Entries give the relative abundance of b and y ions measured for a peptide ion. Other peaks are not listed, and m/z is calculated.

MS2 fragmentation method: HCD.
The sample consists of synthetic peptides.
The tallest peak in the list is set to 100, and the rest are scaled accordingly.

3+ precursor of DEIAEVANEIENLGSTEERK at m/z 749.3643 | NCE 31
147.113	11	y1
245.077	100	b2
303.214	7	y2
358.161	32	b3
429.198	10	b4
432.257	7	y3
558.241	7	b5
561.299	6	y4
638.331	6	y11++
662.347	6	y5
749.379	97	y6
759.873	14	y13++
795.392	42	y14++
806.400	40	y7
844.926	20	y15++
909.447	26	y16++
919.484	14	y8
944.966	43	y17++
1001.508	21	y18++
1033.527	20	y9
1162.570	31	y10
1275.654	15	y11
1404.697	7	y12
1518.740	4	y13

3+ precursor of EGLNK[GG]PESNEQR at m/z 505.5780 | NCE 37
175.119	21	y1
187.071	11	b2
303.178	49	y2
430.199	20	y7++
432.220	22	y3
546.263	33	y4
551.268	8	y8++
633.295	96	y5
656.336	3	b5
762.338	46	y6
859.390	100	y7
1101.528	1	y8

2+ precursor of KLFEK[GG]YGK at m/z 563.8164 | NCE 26
147.113	10	y1
204.134	21	y2
242.186	20	b2
367.198	16	y3
389.255	7	b3
443.227	3	y6++
490.764	1	b7++
499.769	3	y7++
518.297	8	b4
609.336	22	y4
738.378	22	y5
760.435	8	b5
885.446	100	y6
923.499	14	b6
980.520	11	b7
998.531	63	y7

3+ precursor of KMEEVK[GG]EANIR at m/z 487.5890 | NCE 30
175.119	10	y1
260.143	4	b2
288.203	8	y2
389.185	5	b3
402.246	23	y3
422.735	18	y6++
430.221	3	b6++
472.270	6	y7++
473.283	70	y4
494.742	2	b7++
518.228	14	b4
601.312	3	y9++
602.326	100	y5
617.296	34	b5
666.832	2	y10++
844.464	13	y6
859.434	1	b6
1072.575	1	y8

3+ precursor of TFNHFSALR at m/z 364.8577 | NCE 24
175.119	17	y1
249.123	8	b2
250.616	2	b4++
288.203	9	y2
297.174	2	y5++
359.240	21	y3
365.703	93	y6++
422.725	90	y7++
446.272	80	y4
496.259	82	y8++
500.225	5	b4
593.341	100	y5
730.399	22	y6
844.442	2	y7

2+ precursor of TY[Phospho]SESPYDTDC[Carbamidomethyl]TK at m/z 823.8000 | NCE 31
147.113	4	y1
248.160	2	y2
345.085	64	b2
408.191	11	y3
432.117	20	b3
500.208	5	y8++
523.218	10	y4
561.159	11	b4
624.266	16	y5
648.191	9	b5
739.293	15	y6
902.356	5	y7
999.409	100	y8
1086.441	38	y9
1215.483	14	y10
1302.515	37	y11

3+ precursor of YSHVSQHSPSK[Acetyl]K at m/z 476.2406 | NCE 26
147.113	4	y1
251.103	12	b2
251.155	9	y4++
294.671	7	y5++
317.218	7	y2
363.201	13	y6++
388.162	18	b3
404.250	7	y3
420.193	41	b7++
427.230	1	y7++
463.709	61	b8++
470.746	24	y8++
487.230	9	b4
501.303	100	y4
520.280	32	y9++
574.262	3	b5
588.335	43	y5
588.810	47	y10++
632.326	33	y11++
640.805	3	b11++
702.321	10	b6
725.394	7	y6
839.379	3	b7
926.411	1	b8
940.485	6	y8
1039.553	2	y9

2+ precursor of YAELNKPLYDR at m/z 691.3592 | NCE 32
175.119	23	y1
235.108	44	b2
290.146	4	y2
364.150	42	b3
396.224	3	y6++
453.209	4	y3
453.246	2	y7++
477.234	6	b4
509.788	10	y8++
566.293	5	y4
574.309	17	y9++
591.277	3	b5
609.828	21	y10++
663.346	100	y5
719.372	1	b6
791.441	21	y6
905.484	35	y7
1018.568	16	y8
1147.611	12	y9
1207.599	1	b10
1218.648	2	y10

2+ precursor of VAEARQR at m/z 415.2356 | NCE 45
171.113	39	b2
175.119	100	y1
265.662	71	y4++
300.155	10	b3
303.178	36	y2
365.701	20	y6++
527.294	16	b5
530.316	9	y4
659.358	4	y5
730.395	11	y6

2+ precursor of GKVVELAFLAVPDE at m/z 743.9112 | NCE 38
148.060	3	y1
186.124	5	b2
263.087	27	y2
285.192	4	b3
360.140	100	y3
384.261	4	b4
459.209	4	y4
513.303	4	b5
626.387	5	b6
697.424	8	b7
844.493	7	b8
957.577	5	b9
1028.614	5	b10
1127.682	1	b11